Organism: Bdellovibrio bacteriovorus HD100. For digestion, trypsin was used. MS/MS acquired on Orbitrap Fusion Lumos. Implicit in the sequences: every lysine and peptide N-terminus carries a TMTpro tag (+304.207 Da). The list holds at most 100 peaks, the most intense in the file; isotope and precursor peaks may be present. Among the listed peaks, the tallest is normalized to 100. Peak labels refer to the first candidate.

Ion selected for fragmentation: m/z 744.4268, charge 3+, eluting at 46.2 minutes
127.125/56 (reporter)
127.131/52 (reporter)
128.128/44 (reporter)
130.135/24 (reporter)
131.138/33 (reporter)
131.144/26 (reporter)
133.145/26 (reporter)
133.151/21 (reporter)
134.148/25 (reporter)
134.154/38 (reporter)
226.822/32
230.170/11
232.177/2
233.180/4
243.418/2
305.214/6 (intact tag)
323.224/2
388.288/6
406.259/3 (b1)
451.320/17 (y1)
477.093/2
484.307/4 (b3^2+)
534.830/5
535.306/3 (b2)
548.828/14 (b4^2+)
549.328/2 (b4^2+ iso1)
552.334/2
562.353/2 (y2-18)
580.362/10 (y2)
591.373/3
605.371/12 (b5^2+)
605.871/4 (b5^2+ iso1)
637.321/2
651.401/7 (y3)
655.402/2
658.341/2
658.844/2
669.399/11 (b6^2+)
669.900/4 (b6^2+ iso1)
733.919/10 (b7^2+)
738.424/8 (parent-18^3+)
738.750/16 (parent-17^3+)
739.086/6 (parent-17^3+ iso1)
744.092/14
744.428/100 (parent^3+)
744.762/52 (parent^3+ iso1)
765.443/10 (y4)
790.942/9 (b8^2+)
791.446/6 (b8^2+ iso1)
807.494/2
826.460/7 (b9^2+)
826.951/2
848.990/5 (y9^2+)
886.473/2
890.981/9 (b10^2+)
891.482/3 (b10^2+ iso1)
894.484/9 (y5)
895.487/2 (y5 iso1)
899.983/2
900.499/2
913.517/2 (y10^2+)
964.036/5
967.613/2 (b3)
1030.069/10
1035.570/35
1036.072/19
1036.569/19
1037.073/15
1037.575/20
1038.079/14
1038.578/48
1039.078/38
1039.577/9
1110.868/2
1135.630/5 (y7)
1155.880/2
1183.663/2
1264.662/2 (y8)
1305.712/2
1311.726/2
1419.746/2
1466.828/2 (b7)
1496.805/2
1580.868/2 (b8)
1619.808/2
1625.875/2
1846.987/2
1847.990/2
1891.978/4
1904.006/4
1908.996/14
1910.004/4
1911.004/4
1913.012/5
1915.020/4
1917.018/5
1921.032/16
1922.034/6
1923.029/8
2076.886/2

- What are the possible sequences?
  TEKELQENAEK
Confidence: 99%

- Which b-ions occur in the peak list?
  b1, b2, b3, b4, b5, b6, b7, b8, b9 and b10.

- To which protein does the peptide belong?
  Putative haloacid dehalogenase-like hydrolase (Bd0205, Q6MR89), residues 228 to 238.

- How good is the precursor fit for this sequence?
  Theory gives m/z 744.4282; the error is then -1.8 ppm.